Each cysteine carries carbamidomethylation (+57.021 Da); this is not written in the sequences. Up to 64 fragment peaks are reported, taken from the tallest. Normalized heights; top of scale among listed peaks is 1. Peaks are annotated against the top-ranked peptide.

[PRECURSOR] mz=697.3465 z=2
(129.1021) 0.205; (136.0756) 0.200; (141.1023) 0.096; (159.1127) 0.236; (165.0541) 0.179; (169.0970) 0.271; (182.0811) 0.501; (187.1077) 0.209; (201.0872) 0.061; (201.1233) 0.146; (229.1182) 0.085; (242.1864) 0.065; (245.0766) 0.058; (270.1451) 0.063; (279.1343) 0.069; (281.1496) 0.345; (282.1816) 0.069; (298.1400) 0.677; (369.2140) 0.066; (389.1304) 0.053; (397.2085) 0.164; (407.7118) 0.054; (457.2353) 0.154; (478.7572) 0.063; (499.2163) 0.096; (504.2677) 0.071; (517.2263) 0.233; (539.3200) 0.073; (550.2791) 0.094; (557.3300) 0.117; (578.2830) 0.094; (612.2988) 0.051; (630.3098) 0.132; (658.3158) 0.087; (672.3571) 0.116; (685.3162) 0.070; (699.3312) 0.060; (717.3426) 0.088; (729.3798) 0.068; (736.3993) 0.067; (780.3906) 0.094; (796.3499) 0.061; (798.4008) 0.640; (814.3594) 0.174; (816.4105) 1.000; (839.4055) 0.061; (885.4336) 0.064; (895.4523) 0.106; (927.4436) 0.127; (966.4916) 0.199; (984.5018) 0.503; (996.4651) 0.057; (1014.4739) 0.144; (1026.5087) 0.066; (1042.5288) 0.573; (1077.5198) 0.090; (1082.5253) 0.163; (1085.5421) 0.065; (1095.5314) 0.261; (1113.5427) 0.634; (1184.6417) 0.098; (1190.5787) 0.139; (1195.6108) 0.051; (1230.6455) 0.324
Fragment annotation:
y1: 182.08
y2: 281.15
y5: 578.28
b2: 187.11
b5: 557.33
b6: 672.36
b7: 729.38
b8: 816.41
b9^2: 457.24
b10: 984.50
b11: 1113.54
b2-H2O: 169.10
b3-H2O: 282.18
b5-H2O: 539.32
b8-H2O: 798.40
b9-H2O: 895.45
b10-H2O: 966.49
b11-H2O: 1095.53
a2: 159.11
a11: 1085.54
internal-AE: 201.09
internal-SL: 201.12
internal-EV: 229.12
internal-LK: 242.19
internal-ED: 245.08
internal-PAE: 298.14
internal-EDGS: 389.13
internal-PAEV: 397.21
imm Y: 136.08
Assignment: VSLKEDGSPAEVY
Confidence: confident, 99%
Mods: none
Monoisotopic mass: 1392.6773 Da
Bond coverage: 9 of 12
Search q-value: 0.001
Source protein: Mitochondrial genome maintenance exonuclease 1 (C27H6.9, A9QY30)
Protein positions: 231-243

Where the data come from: organism=Caenorhabditis elegans. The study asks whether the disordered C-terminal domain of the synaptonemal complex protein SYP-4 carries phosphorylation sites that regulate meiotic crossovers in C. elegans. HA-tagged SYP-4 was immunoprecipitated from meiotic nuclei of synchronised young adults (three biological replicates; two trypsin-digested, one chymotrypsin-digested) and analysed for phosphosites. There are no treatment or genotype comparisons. Digestion: chymotrypsin.